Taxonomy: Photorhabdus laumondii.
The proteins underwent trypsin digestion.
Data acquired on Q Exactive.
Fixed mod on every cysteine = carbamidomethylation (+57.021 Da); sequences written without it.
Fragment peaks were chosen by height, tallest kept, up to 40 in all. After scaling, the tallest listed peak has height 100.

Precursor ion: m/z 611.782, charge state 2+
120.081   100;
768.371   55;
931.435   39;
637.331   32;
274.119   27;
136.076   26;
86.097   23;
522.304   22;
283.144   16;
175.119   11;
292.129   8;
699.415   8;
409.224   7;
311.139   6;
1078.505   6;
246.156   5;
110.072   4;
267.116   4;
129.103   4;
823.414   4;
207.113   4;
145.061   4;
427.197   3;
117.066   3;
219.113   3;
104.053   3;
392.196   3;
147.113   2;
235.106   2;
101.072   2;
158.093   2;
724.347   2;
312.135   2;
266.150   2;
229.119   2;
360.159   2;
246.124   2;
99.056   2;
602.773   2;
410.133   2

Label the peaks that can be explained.
immonium L/I: 86.097
immonium M: 104.053
a2: 117.066
immonium F: 120.081
immonium Y: 136.076
b2: 145.061
y1-NH3: 158.093
y1: 175.119
int. SF-CO: 207.113
int. DL: 229.119
int. SF: 235.106
y2: 246.156
b3-H2O: 274.119
int. FY-CO: 283.144
b3: 292.129
int. FY: 311.139
int. MDL: 360.159
y3-NH3: 392.196
y3: 409.224
int. YMD: 410.133
y4: 522.304
prec-H2O++: 602.773
y5: 637.331
y6: 768.371
y7: 931.435
y8: 1078.505

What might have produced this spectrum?
GSFYMDLYAR [secure]